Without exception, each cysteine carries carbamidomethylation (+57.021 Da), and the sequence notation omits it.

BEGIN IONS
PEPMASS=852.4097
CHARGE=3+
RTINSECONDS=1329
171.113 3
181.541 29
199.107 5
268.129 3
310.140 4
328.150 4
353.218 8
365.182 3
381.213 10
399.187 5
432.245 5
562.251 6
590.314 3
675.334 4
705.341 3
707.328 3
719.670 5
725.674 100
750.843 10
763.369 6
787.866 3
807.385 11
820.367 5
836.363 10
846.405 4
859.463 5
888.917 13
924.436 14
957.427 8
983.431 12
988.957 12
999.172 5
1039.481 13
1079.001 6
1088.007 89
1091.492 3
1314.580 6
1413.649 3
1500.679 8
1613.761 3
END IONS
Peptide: D(-18.01)LGLPTEAYISVEEVHDDGTPTSK
Conf.: probable, 85%
PTMs: dehydration on D1 | Error: -0.1 ppm | Protein: 26S proteasome non-ATPase regulatory subunit 7 (PSMD7, P51665) | Order taken from the database: D1-G3, E13-V15, G19-T20, P21-K24
What each peak is: 432.245 -> y4; 590.314 -> y6; 705.341 -> y7; 820.367 -> y8; 957.427 -> y9; 1314.580 -> y12; 1413.649 -> y13; 707.328 -> y13²⁺; 1500.679 -> y14; 750.843 -> y14²⁺; 1613.761 -> y15; 807.385 -> y15²⁺; 888.917 -> y16²⁺; 924.436 -> y17²⁺; 988.957 -> y18²⁺; 1039.481 -> y19²⁺; 1088.007 -> y20²⁺; 763.369 -> y21³⁺; 268.129 -> b3; 381.213 -> b4; 1079.001 -> y20-H2O²⁺; 353.218 -> a4; 846.405 -> parent-H2O³⁺; 171.113 -> internal-LG; 199.107 -> internal-PT; 310.140 -> internal-PTE-H2O; 328.150 -> internal-PTE; 399.187 -> internal-PTEA; 562.251 -> internal-PTEAY; 675.334 -> internal-PTEAYI

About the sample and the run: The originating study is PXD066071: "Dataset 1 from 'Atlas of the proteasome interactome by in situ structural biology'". The sample originates from Homo sapiens. The sample: treatment: in situ SDA crosslinking with UV; fraction: SEC fraction 5. The digesting enzyme was trypsin. The mass spectrometer was Orbitrap Eclipse.